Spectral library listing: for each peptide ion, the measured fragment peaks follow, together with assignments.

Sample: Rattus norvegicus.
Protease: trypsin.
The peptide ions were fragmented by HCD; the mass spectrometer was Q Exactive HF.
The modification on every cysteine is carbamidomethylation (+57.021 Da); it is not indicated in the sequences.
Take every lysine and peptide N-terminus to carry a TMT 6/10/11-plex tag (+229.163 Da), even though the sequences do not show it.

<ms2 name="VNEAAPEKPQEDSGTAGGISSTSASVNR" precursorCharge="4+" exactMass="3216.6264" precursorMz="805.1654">
<peakList>
  <pt mz="143.118" intensity="6"/>
  <pt mz="175.119" intensity="11" assignment="y1"/>
  <pt mz="218.196" intensity="6"/>
  <pt mz="230.171" intensity="7" assignment="cleaved tag"/>
  <pt mz="272.134" intensity="4" assignment="y2-NH3"/>
  <pt mz="289.163" intensity="7" assignment="y2"/>
  <pt mz="322.185" intensity="6"/>
  <pt mz="358.686" intensity="4" assignment="y7-H2O 2+"/>
  <pt mz="388.231" intensity="7" assignment="y3"/>
  <pt mz="470.186" intensity="5" assignment="int(PQED)"/>
  <pt mz="475.264" intensity="23" assignment="y4"/>
  <pt mz="546.300" intensity="25" assignment="y5"/>
  <pt mz="572.327" intensity="10" assignment="b3"/>
  <pt mz="633.333" intensity="38" assignment="y6"/>
  <pt mz="635.370" intensity="5"/>
  <pt mz="640.815" intensity="6"/>
  <pt mz="643.363" intensity="17" assignment="b4"/>
  <pt mz="644.358" intensity="4"/>
  <pt mz="648.882" intensity="7"/>
  <pt mz="649.381" intensity="100" assignment="b8 2+"/>
  <pt mz="679.690" intensity="4"/>
  <pt mz="689.353" intensity="3"/>
  <pt mz="697.279" intensity="6"/>
  <pt mz="714.400" intensity="44" assignment="b5"/>
  <pt mz="716.386" intensity="4"/>
  <pt mz="734.379" intensity="31" assignment="y7"/>
  <pt mz="761.935" intensity="11" assignment="b10 2+"/>
  <pt mz="772.885" intensity="6"/>
  <pt mz="785.392" intensity="6"/>
  <pt mz="796.388" intensity="5"/>
  <pt mz="821.412" intensity="41" assignment="y8"/>
  <pt mz="823.406" intensity="3"/>
  <pt mz="826.461" intensity="11" assignment="b11 2+"/>
  <pt mz="827.445" intensity="3"/>
  <pt mz="843.334" intensity="3"/>
  <pt mz="872.429" intensity="14"/>
  <pt mz="882.351" intensity="3"/>
  <pt mz="883.974" intensity="18" assignment="b12 2+"/>
  <pt mz="885.459" intensity="4"/>
  <pt mz="890.436" intensity="8" assignment="y9-H2O"/>
  <pt mz="891.421" intensity="4" assignment="y9-NH3"/>
  <pt mz="900.369" intensity="7"/>
  <pt mz="908.444" intensity="91" assignment="y9"/>
  <pt mz="927.493" intensity="8" assignment="b13 2+"/>
  <pt mz="927.980" intensity="6"/>
  <pt mz="940.480" intensity="4"/>
  <pt mz="955.995" intensity="14" assignment="b14 2+"/>
  <pt mz="984.505" intensity="3"/>
  <pt mz="997.517" intensity="14" assignment="b15-H2O 2+"/>
  <pt mz="1006.523" intensity="18" assignment="b15 2+"/>
  <pt mz="1021.520" intensity="7" assignment="y10"/>
  <pt mz="1033.026" intensity="4" assignment="b16-H2O 2+"/>
  <pt mz="1042.042" intensity="14" assignment="b16 2+"/>
  <pt mz="1043.530" intensity="4"/>
  <pt mz="1070.552" intensity="15" assignment="b17 2+"/>
  <pt mz="1078.554" intensity="10" assignment="y11"/>
  <pt mz="1090.049" intensity="7" assignment="b18-H2O 2+"/>
  <pt mz="1098.547" intensity="6"/>
  <pt mz="1099.065" intensity="77" assignment="b18 2+"/>
  <pt mz="1135.574" intensity="19" assignment="y12"/>
  <pt mz="1137.559" intensity="5"/>
  <pt mz="1141.584" intensity="3"/>
  <pt mz="1155.609" intensity="12" assignment="b19 2+"/>
  <pt mz="1206.589" intensity="5"/>
</peakList>
</ms2>
Confidence: 0.99